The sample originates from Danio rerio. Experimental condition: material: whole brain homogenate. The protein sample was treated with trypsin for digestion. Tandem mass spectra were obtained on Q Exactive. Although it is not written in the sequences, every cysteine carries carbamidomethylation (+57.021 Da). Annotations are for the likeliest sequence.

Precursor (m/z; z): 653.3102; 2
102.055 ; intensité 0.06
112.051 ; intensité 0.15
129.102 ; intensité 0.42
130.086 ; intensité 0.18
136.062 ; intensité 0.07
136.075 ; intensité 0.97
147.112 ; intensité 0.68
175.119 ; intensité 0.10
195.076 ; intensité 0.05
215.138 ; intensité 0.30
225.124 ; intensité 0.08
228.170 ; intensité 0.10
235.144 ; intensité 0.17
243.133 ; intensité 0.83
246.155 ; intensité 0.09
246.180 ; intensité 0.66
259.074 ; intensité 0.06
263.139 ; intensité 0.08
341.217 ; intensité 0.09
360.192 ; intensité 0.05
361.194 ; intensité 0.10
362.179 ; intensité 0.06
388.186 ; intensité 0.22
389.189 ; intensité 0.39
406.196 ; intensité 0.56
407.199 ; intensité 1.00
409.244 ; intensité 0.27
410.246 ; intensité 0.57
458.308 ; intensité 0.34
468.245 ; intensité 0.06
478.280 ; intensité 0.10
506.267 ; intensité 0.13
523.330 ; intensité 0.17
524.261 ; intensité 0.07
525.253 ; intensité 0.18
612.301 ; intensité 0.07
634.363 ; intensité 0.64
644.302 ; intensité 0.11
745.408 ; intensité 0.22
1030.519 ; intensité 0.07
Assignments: 147.112 (y1 +K); 745.408 (y7); 1030.519 (y10 +NGN); 129.102 (y1-H2O); 130.086 (y1-NH3); 259.074 (b2-NH3); 644.302 (parent-H2O(2+)); 102.055 (imm. E)
Candidate: QM(+15.99)NGNPTTEGIK, good
Mods: oxidation on M2
Share of listed intensity explained: 17%
Backbone bonds with an ion: 3 of 11
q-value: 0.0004
Source protein: 28S rRNA (Cytosine(4447)-C(5))-methyltransferase (nop2, A0A8M1P6F7)
Protein's organism: Danio rerio
Measured neutral mass: 1304.606 Da
Residues the ladder does not order: Q1-M2, N3-N5, P6-I11